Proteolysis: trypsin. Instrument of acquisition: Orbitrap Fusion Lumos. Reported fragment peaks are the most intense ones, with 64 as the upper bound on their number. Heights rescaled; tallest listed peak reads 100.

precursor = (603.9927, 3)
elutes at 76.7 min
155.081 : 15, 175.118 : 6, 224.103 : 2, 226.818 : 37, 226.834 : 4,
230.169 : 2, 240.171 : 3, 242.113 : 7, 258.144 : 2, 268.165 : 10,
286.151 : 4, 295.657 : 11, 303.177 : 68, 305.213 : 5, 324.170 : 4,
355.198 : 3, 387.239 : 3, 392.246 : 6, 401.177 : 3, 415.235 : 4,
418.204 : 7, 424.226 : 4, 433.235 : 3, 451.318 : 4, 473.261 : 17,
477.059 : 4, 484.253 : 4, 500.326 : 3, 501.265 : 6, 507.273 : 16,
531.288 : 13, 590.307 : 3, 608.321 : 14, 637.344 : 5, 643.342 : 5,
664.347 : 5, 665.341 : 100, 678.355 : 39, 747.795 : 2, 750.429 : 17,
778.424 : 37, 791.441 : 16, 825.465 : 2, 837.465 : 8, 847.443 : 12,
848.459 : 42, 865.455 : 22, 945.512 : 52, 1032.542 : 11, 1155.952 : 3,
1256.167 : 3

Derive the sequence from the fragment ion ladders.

The precursor m/z of 603.9927 at charge 3+ translates to a neutral mass of 1808.956 Da.

Here is the y series, read from the C-terminus and starting from water plus a proton (19.018):
y1 175.118: +156.100 = R
y2 303.177: +128.059 = Q
y3 418.204: +115.027 = D
y4 531.288: +113.084 = L/I
y5 678.355: +147.067 = F
y6 791.441: +113.086 = L/I
y7 848.459: +57.018 = G
y8 945.512: +97.053 = P
y9 1032.542: +87.030 = S
Last y ion to whole peptide (MH+): 777.42 = a gap of unknown composition

For the b series, read from the N-terminus and start from a proton (1.007):
b1 392.246: +391.239 = S with the terminal +304.21
b2 507.273: +115.027 = D
b3 608.321: +101.048 = T
b4 665.341: +57.020 = G
b5 778.424: +113.083 = L/I
b6 865.455: +87.031 = S

(tmtpro)-SDTGLSPGLFLDQR is the matched peptide, and its calculated mass is 1808.959 Da. These steps cannot tell L from I.

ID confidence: 99%
Peak annotations: internal PG (155.081), y1 (175.118), internal SPG-H2O (224.103), internal SPG (242.113), internal GLS (258.144), internal PGL (268.165), y2-NH3 (286.151), y2 (303.177), intact tag (305.213), internal GLSP (355.198), b1 (392.246), y3-NH3 (401.177), internal PGLF (415.235), y3 (418.204), y8++ (473.261), b2 (507.273), y4 (531.288), b3-H2O (590.307), b3 (608.321), a4 (637.344), y12-H2O++ (643.342), b4 (665.341), y5 (678.355), a5 (750.429), b5 (778.424), y6 (791.441), a6 (837.465), b6-H2O (847.443), y7 (848.459), b6 (865.455), y8 (945.512), y9 (1032.542)